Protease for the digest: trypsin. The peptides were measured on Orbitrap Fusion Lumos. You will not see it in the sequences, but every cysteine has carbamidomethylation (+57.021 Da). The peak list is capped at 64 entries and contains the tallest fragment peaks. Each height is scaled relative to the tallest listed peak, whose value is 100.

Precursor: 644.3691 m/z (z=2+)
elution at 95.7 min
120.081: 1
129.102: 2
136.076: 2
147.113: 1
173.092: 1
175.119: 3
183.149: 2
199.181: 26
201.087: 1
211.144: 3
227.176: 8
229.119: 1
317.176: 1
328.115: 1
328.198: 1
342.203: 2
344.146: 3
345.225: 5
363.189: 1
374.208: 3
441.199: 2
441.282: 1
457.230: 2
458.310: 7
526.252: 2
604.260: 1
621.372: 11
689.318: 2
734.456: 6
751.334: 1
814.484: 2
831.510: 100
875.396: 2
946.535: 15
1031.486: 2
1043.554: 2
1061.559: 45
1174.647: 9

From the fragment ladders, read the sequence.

The precursor has m/z 644.3691 and charge 2+, which gives a neutral mass of 1286.724 Da.

Take water plus a proton (19.018) as the start and read the y series from the C-terminus:
y1 175.119: +156.101 = R
y3 345.225: +170.106 = possibly A + V, or G + L/I
y4 458.310: +113.085 = L/I
y5 621.372: +163.062 = Y
y6 734.456: +113.084 = L/I
y7 831.510: +97.054 = P
y8 946.535: +115.025 = D
y9 1061.559: +115.024 = D
y10 1174.647: +113.088 = L/I
Last y -> MH+ (whole peptide): 113.08 = L/I

b ions: N-terminus first, starting mass one proton (1.007):
b2 227.176: +226.169 = maybe L/I + L/I
b3 342.203: +115.027 = D
b4 457.230: +115.027 = D

Reading, N- to C-terminus: LLDDPLYL[170.106 Da]R (unresolved stretches are given as masses). Each L may be isoleucine.

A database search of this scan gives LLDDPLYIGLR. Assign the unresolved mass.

- GL: calculated 170.106, observed 170.106
The peptide's calculated mass is 1286.723 Da.

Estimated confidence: 0.99
Peak labels: 175.119 (y1), 345.225 (y3), 458.310 (y4), 621.372 (y5), 734.456 (y6), 831.510 (y7), 946.535 (y8), 1061.559 (y9), 1174.647 (y10), 227.176 (b2), 342.203 (b3), 457.230 (b4), 328.198 (y3-NH3), 441.282 (y4-NH3), 814.484 (y7-NH3), 1043.554 (y9-H2O), 199.181 (a2), 183.149 (internal PL-CO), 211.144 (internal PL), 229.119 (internal LD), 328.115 (internal DDP), 344.146 (internal LDD), 374.208 (internal PLY), 441.199 (internal LDDP), 136.076 (immonium Y)
Looks chimeric with: AESAAEGATLGVWYYTDK, 3+, precursor 644.64. Ions: 147.113 (y1), 201.087 (b2), 363.189 (y3), 526.252 (y4), 689.318 (y5), 875.396 (y6), 1031.486 (y8)